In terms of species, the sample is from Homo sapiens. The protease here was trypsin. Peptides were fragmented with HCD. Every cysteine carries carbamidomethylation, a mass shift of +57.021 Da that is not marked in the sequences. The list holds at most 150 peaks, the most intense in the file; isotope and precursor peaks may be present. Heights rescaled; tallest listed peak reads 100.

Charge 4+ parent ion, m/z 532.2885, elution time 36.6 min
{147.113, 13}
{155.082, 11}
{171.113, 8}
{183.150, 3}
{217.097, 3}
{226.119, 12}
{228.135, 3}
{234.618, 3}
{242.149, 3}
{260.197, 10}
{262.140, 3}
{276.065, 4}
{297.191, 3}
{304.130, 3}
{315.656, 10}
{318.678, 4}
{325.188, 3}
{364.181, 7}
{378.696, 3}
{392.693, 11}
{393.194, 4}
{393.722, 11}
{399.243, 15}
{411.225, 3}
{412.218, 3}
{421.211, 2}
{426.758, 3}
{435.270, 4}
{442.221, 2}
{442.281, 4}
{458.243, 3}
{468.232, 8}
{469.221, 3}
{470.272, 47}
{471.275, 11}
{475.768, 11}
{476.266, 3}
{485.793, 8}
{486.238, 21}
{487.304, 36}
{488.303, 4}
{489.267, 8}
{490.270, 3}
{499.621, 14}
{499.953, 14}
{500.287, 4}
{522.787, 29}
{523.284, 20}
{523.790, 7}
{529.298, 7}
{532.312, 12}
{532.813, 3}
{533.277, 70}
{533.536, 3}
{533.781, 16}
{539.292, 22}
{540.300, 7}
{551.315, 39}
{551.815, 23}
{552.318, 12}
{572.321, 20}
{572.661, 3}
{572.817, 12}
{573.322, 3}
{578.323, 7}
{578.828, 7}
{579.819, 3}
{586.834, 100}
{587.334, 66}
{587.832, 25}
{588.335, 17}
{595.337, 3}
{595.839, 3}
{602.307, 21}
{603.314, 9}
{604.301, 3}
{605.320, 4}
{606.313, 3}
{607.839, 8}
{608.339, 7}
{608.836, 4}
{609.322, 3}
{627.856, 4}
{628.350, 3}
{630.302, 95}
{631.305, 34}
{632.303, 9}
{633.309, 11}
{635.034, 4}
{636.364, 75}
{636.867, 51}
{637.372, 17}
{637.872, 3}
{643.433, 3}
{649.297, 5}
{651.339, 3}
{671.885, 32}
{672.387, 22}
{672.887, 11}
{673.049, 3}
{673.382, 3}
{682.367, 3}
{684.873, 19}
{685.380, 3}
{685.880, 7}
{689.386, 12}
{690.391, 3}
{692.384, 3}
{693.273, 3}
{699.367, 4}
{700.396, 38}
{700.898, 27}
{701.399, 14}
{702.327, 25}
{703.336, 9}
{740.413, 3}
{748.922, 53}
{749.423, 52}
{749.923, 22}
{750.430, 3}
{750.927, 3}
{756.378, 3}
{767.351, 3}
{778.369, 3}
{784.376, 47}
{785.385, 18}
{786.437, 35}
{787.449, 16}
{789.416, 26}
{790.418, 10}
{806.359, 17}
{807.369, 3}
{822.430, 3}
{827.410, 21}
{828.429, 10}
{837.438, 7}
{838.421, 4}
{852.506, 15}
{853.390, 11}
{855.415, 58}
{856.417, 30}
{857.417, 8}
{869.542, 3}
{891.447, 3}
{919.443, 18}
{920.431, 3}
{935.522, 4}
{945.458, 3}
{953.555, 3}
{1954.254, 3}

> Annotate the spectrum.
m/z 147.113: y1
m/z 260.197: y2
m/z 643.433: y5
m/z 435.270: y7++
m/z 485.793: y8++
m/z 551.315: y9++
m/z 586.834: y10++
m/z 636.364: y11++
m/z 671.885: y12++
m/z 700.396: y13++
m/z 748.922: y14++
m/z 499.621: y14+++
m/z 470.272: b4
m/z 630.302: b5
m/z 315.656: b5++
m/z 364.181: b6++
m/z 784.376: b7
m/z 392.693: b7++
m/z 855.415: b8
m/z 852.506: y7-NH3
m/z 426.758: y7-NH3++
m/z 953.555: y8-NH3
m/z 578.323: y10-NH3++
m/z 627.856: y11-NH3++
m/z 740.413: y14-NH3++
m/z 767.351: b7-NH3
m/z 442.281: a4
m/z 602.307: a5
m/z 756.378: a7
m/z 155.082: internal PG
m/z 171.113: internal AV
m/z 226.119: internal PGA
m/z 228.135: internal GAV
m/z 242.149: internal AVA
m/z 304.130: internal AMT
m/z 325.188: internal PGAV
m/z 393.194: b7++ isotope
m/z 471.275: b4 isotope
m/z 499.953: y14+++ isotope
m/z 500.287: y14+++ 2nd isotope
m/z 551.815: y9++ isotope
m/z 552.318: y9++ 2nd isotope
m/z 578.828: y10-NH3++ isotope
m/z 587.334: y10++ isotope
m/z 587.832: y10++ 2nd isotope
m/z 588.335: y10++ 3rd isotope
m/z 603.314: a5 isotope
m/z 631.305: b5 isotope
m/z 632.303: b5 2nd isotope
m/z 636.867: y11++ isotope
m/z 637.372: y11++ 2nd isotope
m/z 637.872: y11++ 3rd isotope
m/z 672.387: y12++ isotope
m/z 672.887: y12++ 2nd isotope
m/z 700.898: y13++ isotope
m/z 701.399: y13++ 2nd isotope
m/z 749.423: y14++ isotope
m/z 749.923: y14++ 2nd isotope
m/z 750.430: y14++ 3rd isotope
m/z 785.385: b7 isotope
m/z 856.417: b8 isotope
m/z 857.417: b8 2nd isotope

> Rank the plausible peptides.
RLEACPGAVAMTPEARRLK
Confidence in the match: 99%
Alternative assignments: n/a

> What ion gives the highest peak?
The annotation at m/z 586.834 is y10++, which stands for the last 10 residues (AMTPEARRLK), charge 2+.